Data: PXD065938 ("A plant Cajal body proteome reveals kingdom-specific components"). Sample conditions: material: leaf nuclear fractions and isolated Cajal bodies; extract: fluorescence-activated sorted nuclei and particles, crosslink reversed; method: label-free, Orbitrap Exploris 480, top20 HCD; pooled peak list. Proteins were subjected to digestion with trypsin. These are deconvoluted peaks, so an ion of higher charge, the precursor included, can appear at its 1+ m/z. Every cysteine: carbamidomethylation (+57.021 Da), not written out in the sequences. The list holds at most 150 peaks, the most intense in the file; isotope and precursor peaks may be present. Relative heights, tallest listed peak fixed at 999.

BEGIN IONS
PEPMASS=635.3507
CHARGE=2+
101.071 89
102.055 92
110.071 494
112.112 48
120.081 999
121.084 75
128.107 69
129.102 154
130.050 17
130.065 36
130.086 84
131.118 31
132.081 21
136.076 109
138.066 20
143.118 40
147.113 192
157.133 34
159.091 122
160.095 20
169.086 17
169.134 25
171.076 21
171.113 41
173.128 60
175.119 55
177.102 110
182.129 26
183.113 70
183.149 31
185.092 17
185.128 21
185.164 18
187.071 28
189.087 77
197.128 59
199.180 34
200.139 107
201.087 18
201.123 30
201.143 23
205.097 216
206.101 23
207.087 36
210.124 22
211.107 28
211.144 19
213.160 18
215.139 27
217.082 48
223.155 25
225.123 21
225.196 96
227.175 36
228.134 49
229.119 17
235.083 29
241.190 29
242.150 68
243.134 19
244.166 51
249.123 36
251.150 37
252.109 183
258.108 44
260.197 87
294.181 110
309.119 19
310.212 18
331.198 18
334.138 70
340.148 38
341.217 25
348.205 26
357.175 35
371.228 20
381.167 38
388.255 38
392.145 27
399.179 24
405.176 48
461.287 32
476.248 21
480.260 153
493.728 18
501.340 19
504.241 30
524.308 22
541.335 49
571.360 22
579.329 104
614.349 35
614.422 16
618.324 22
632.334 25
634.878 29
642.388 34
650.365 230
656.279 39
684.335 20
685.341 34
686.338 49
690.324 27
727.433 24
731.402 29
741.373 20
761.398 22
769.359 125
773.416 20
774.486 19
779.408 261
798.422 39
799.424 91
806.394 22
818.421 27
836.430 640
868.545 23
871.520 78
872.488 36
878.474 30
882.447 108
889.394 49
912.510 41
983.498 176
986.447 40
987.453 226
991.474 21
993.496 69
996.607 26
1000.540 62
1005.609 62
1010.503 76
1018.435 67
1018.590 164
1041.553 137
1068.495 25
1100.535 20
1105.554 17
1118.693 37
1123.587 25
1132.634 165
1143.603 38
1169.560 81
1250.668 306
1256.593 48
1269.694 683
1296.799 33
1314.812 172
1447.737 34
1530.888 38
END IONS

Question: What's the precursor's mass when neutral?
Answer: Taking the proton mass 1.00728 off the m/z and then multiplying by 2 gives 1268.687 Da.

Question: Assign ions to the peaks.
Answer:
y1: 147.113
y2: 260.197
y3: 388.255
y4: 501.340
y5: 614.422
y8: 871.520
y9: 1018.590
y10: 1132.634
b2: 252.109
b3: 399.179
b6: 656.279
b7: 769.359
b8: 882.447
b9: 1010.503
b10: 1123.587
y1-H2O: 129.102
y1-NH3: 130.086
y3-NH3: 371.228
b2-NH3: 235.083
b3-H2O: 381.167
precursor: 1269.694
internal GAE: 258.108
internal FGAE: 405.176
imm Q: 101.071
imm E: 102.055
imm H: 110.071
imm F: 120.081
imm F isotope: 121.084

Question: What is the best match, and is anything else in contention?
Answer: HNFGAELLQLK
P(correct): 0.99

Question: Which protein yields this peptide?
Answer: Interferon-induced guanylate-binding protein 1-like (LOC104213313, A0A1U7VGX1, Nicotiana sylvestris), residues 1045 to 1055; the same sequence is also encoded elsewhere (other genes: 1).

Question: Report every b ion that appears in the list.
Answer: b2, b3, b6, b7, b8, b9 and b10.